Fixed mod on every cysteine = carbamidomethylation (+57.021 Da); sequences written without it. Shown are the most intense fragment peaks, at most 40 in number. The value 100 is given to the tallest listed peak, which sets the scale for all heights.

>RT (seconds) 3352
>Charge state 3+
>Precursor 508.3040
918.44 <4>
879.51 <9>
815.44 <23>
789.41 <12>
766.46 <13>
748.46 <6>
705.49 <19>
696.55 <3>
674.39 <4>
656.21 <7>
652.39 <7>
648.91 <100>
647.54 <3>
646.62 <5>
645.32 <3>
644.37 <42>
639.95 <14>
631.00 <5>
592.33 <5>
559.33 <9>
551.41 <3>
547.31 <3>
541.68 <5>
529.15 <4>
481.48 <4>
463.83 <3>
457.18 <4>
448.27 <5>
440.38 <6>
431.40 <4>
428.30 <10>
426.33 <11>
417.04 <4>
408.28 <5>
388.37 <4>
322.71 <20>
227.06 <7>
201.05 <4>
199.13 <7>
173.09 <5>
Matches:
* ILLTHSTIPVGMIK, probability 99%
Modifications: none; Share of listed intensity explained: 63%; Observed mass: 1521.890 Da; Residues the ladder does not order: T4-T7, G11-K14
Interpreted peaks: 199.13 [a2]; 227.06 [b2]; 322.71 [y6^2]; 440.38 [b8^2]; 448.27 [y4]; 547.31 [y5]; 592.33 [y11^2]; 639.95 [y12-H2O^2]; 644.37 [y6]; 645.32 [y6+i]; 648.91 [y12^2]; 705.49 [y13^2]; 748.46 [b7-H2O]; 766.46 [b7]; 879.51 [b8]

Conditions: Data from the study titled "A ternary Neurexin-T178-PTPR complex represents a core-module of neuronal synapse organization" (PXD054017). Species listed for the study: Mus musculus and Rattus norvegicus. Conditions of this sample: material: brain membrane fraction; treatment: affinity purification with anti-PTPRS; method: Orbitrap Elite, CID top10. Proteins were cut into peptides with trypsin. Fragmented using CID. The fragment scans are low resolution (about ±0.5 m/z).